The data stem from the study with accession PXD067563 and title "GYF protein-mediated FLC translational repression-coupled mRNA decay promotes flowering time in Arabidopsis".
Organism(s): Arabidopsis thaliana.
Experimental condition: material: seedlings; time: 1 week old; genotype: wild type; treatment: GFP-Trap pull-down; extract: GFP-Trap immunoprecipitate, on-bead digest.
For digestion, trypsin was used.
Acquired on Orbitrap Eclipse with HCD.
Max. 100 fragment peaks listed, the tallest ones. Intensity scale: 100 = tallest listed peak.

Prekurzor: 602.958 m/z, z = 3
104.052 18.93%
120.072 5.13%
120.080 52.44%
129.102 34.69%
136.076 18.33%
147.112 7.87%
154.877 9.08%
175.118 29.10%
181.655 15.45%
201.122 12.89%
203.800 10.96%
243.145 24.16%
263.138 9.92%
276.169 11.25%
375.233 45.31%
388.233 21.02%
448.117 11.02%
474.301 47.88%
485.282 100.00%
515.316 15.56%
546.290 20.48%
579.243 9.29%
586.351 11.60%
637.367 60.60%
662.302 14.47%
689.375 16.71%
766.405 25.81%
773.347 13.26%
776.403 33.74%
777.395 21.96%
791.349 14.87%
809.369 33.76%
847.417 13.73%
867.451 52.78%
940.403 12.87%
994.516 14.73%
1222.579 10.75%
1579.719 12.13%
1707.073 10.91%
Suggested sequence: TKSETDFMTEYVVTR
Confidence: 99%
Modified residues: none | Monoisotopic mass: 1805.8506 Da | Intensity explained: 51% | Bond coverage: 9 of 14 | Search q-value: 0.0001
Matched peaks: immonium M at 104.052, immonium F at 120.080, immonium Y at 136.076, y1 at 175.118, int. VT at 201.122, int. YV at 263.138, y2 at 276.169, y3 at 375.233, y4 at 474.301, y5 at 637.367, b6 at 662.302, y6 at 766.405, b7-18 at 791.349, b7 at 809.369, y7 at 867.451, b8 at 940.403